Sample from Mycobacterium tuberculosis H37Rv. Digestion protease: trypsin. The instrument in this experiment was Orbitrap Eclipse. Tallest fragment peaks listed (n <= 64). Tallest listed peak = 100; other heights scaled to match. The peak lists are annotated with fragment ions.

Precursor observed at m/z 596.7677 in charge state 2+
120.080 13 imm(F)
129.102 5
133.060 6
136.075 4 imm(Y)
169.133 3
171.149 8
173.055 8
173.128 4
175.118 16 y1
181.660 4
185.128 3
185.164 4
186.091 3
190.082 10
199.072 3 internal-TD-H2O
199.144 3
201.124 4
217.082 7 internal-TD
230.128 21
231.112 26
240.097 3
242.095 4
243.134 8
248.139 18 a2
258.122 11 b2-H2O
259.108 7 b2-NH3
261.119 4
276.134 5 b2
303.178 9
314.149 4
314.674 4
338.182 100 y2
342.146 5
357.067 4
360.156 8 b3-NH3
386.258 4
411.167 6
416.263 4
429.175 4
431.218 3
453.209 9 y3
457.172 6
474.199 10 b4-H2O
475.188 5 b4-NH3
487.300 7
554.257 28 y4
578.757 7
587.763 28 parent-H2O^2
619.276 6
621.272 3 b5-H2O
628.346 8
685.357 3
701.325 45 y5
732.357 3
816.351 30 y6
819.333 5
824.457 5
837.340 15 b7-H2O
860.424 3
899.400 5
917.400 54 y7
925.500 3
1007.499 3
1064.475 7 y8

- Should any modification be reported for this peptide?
  No reportable modification.

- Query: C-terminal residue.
  Residue: arginine (R).

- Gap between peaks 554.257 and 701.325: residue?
  The spacing of 147.068 matches phenylalanine (F), whose residue mass is 147.068.

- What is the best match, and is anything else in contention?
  {"QFTDFTDYR": "99%"}

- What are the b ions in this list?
  b2.

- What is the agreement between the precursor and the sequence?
  m/z calculated: 596.7671. Resulting error: +1.0 ppm.